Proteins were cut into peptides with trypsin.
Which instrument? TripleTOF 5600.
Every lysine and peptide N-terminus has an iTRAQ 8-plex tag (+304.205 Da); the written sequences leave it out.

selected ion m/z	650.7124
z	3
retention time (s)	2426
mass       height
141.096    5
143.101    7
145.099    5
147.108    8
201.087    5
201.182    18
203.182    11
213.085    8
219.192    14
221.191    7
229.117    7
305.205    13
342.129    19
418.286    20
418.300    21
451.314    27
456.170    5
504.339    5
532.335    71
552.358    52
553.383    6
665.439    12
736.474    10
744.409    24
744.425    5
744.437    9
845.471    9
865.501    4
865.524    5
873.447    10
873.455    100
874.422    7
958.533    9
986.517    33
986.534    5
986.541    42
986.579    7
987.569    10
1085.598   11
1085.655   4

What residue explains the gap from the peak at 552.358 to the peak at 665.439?
The two peaks differ by 113.081; this matches leucine or isoleucine (L/I), residue mass 113.084.

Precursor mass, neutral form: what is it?
It is 1949.115 Da, since (m/z − 1.00728) × 3 gives that value.

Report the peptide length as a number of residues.
Residues: 12.

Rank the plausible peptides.
INPDELVEAITK
Est. probability: 99%

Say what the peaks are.
873.46 (b5), 532.34 (b2), 552.36 (y2), 986.54 (b6), 451.31 (y1), 418.30 (b1), 342.13 (int(PDE)), 665.44 (y3), 1085.60 (b7), 736.47 (y4), 213.09 (int(PD)), 229.12 (int(VE)), 504.34 (a2), 744.43 (b4), 456.17 (int(NPDE)), 201.09 (int(EA)), 865.52 (y5)

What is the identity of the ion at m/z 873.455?
The identity of the m/z 873.455 peak is b5: the first 5 residues (INPDE), charge 1+.

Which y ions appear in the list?
y1, y2, y3, y4 and y5.